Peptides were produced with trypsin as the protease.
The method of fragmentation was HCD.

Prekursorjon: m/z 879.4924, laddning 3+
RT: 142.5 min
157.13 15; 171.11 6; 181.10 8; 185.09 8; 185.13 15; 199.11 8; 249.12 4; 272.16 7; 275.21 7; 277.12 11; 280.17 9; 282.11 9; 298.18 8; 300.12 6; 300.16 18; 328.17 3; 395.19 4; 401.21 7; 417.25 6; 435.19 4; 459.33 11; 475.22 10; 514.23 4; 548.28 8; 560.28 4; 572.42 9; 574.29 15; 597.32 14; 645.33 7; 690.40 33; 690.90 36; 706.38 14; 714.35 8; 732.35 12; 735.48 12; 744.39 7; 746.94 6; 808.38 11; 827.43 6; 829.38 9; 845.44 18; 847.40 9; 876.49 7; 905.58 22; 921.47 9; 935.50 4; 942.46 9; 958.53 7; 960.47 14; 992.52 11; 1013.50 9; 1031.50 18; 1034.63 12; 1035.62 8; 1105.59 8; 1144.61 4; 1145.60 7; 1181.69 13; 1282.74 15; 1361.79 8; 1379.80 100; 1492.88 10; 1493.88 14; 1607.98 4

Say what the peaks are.
275.21: y2 | 459.33: y4 | 572.42: y5 | 735.48: y6 | 905.58: y8 | 1034.63: y9 | 1181.69: y10 | 1282.74: y11 | 1379.80: y12 | 690.40: y12^2 | 1492.88: y13 | 746.94: y13^2 | 185.13: b2 | 300.16: b3 | 597.32: b6 | 744.39: b7 | 960.47: b9 | 1031.50: b10 | 1144.61: b11 | 1361.79: y12-H2O | 942.46: b9-H2O | 1013.50: b10-H2O | 157.13: a2 | 272.16: a3 | 171.11: internal GL | 181.10: internal PT-H2O | 185.09: internal PS | 199.11: internal PT | 249.12: internal TF | 277.12: internal FE | 280.17: internal PSL-H2O | 282.11: internal DPS-H2O | 298.18: internal PSL | 300.12: internal DPS | 401.21: internal ESAI | 435.19: internal FESA | 475.22: internal PTFE | 574.29: internal PSLFE | 645.33: internal PTFEGL | 690.90: y12^2 isotope | 1493.88: y13 isotope

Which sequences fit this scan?
1) LADPSLFESAIIPTFEGLYIALKK	0.99